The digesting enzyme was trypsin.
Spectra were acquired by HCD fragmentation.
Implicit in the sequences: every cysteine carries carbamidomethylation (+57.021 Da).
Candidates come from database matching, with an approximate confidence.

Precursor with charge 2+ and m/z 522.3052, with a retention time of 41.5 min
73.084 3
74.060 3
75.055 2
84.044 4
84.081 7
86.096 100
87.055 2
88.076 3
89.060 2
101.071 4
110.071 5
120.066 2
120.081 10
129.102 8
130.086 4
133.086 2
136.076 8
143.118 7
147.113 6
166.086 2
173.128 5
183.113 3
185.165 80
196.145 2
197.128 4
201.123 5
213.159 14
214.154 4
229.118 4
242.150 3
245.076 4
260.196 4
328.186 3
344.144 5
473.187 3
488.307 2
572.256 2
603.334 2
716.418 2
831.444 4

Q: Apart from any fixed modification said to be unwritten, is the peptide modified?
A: None.

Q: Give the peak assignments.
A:
147.113	y1
260.196	y2
488.307	y4
603.334	y5
716.418	y6
831.444	y7
213.159	b2
328.186	b3
129.102	y1-H2O
130.086	y1-NH3
185.165	a2
201.123	int(LD-CO)
229.118	int(LD)
245.076	int(DE)
344.144	int(DLD)
473.187	int(DLDE)
84.044	E-H2O immonium
84.081	K-NH3 immonium
86.096	L/I immonium

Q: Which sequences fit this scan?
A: VLDLDEVIK [secure]